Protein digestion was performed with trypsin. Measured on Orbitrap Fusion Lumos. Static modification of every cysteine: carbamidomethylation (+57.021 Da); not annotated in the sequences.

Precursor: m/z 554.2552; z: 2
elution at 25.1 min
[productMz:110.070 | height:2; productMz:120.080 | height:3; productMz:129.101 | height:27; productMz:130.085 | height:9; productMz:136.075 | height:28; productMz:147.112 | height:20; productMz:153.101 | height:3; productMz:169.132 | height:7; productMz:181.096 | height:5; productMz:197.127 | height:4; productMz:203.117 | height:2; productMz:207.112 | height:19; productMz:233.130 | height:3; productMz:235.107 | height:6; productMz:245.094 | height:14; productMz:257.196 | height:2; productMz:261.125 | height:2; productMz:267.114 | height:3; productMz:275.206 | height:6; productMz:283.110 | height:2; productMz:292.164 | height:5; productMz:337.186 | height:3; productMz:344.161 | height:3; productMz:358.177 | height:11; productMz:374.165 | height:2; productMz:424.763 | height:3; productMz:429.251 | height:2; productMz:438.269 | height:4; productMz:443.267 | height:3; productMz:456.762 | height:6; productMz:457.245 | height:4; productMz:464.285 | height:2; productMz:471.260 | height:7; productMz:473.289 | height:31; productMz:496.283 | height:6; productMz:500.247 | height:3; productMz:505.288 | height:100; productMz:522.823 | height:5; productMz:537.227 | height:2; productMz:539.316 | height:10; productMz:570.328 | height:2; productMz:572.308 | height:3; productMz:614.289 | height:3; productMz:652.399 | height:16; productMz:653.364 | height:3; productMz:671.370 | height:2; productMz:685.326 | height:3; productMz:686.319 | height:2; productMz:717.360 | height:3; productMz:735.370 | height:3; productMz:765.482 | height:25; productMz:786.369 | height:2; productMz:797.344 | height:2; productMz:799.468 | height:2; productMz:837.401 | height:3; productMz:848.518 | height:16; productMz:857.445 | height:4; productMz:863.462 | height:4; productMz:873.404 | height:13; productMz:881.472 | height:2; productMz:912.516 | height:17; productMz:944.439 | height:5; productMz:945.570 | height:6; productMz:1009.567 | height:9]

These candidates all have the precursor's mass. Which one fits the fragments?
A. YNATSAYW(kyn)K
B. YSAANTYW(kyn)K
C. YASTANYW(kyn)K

C

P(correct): 90%
Peak annotations:
- 129.101: y1-18
- 130.085: y1-17
- 136.075: imm. Y
- 147.112: y1
- 207.112: a2
- 235.107: b2
- 337.186: y2
- 374.165: internal STAN
- 500.247: y3
- 614.289: y4
- 685.326: y5
- 786.369: y6
- 873.404: y7
- 944.439: y8